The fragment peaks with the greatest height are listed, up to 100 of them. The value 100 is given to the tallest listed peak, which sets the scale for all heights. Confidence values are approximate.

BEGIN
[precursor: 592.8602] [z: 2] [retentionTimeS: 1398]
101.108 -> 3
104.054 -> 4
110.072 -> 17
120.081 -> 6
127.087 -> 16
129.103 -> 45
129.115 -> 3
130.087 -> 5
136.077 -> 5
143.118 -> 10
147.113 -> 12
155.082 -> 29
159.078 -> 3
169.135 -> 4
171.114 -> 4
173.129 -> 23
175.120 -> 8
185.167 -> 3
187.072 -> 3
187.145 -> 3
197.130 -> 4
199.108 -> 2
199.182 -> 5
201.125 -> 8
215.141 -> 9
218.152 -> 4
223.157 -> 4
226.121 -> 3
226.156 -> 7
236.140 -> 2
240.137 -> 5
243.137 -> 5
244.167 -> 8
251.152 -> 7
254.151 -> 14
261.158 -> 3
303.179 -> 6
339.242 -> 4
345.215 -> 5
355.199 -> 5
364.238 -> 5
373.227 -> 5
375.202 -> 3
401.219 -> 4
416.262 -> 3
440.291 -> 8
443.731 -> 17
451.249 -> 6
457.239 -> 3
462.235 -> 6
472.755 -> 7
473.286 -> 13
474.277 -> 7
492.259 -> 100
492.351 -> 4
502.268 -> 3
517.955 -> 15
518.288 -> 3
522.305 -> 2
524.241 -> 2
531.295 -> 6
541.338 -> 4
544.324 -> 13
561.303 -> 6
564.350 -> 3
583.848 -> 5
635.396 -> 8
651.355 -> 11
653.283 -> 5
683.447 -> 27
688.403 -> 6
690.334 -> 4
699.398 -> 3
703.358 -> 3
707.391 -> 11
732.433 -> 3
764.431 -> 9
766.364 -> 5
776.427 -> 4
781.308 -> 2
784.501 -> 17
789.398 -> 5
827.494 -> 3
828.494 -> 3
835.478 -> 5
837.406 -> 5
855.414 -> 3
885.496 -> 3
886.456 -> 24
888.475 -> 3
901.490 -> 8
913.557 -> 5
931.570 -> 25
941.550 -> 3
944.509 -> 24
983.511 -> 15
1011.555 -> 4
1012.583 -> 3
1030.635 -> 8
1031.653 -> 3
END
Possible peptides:
  GPVFTPIKTPK [0.99]
Formula: C57H93N13O14; Precursor error: +7.9 ppm; Backbone bonds with an ion: 8 of 10; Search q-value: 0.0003; Neutral mass: 1183.706 Da; Cleavage: one end was not made by the enzyme; Stretches of unproven order: P6-K8
Marked peaks:
101.108: Imm-K
120.081: Imm-F
127.087: a2
129.103: y1-H2O
130.087: y1-NH3
147.113: y1
155.082: b2
226.156: a3
236.140: b3-H2O
244.167: y2
254.151: b3
339.242: PIK internal
345.215: y3
373.227: a4
401.219: b4
440.291: TPIK internal
474.277: a5
502.268: b5
564.350: y10 2+
583.848: p-H2O 2+
683.447: y6
784.501: y7
913.557: y8-H2O
931.570: y8
941.550: b9
1030.635: y9

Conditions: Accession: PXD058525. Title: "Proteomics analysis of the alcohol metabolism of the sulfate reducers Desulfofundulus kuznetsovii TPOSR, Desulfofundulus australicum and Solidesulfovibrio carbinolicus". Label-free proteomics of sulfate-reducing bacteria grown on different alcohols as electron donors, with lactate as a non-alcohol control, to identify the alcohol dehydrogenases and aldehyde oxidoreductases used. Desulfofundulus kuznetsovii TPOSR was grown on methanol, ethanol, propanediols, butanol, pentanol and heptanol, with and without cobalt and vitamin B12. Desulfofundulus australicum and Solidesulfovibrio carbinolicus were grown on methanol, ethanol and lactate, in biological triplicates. Recorded for this sample: material: cells; genotype: wild type; treatment: electron donor: methanol; dose: 20 mM; medium: sulfate basal medium with cobalt and vitamin B12; time: mid-exponential phase. Protein cleavage by trypsin. Mass spectrometer Orbitrap Exploris 480, fragmentation HCD.